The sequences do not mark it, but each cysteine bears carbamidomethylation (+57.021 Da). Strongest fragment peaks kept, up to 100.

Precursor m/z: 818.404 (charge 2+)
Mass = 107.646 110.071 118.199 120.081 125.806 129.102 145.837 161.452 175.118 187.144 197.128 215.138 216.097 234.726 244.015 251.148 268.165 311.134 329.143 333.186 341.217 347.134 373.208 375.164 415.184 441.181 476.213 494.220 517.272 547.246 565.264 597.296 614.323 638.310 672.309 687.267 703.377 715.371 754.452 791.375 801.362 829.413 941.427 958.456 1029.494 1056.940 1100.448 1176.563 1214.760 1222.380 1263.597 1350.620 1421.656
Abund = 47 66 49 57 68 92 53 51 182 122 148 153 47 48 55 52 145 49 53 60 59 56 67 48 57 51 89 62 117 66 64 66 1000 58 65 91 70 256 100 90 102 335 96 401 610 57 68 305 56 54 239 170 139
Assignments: 614.323 -> y6; 1029.494 -> y10; 958.456 -> y9; 829.413 -> y8; 1176.563 -> y11; 715.371 -> y7; 1263.597 -> y12; 175.118 -> y1; 1350.620 -> y13; 215.138 -> b2; 197.128 -> b2-H2O; 268.165 -> b3-H2O; 1421.656 -> y14; 187.144 -> a2; 517.272 -> y5; 941.427 -> y9-NH3; 373.208 -> b4; 597.296 -> y6-NH3; 333.186 -> y3; 120.081 -> imm(F); 216.097 -> internal-NT
Candidate peptides:
1. ITASSFAENTPPSSAR [very strong]
PTMs: none
Theoretical neutral mass: 1634.7900 Da
Explained intensity: 70%
Cleavages seen: 12 of 15
Measured neutral mass: 1634.793 Da

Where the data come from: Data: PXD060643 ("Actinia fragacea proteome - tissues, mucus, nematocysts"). The sample originates from Actinia fragacea. Experimental condition: material: nematocysts; extract: SDT buffer protein extract, trypsin digest. The peptides result from digestion with trypsin. Acquisition instrument: Q Exactive HF.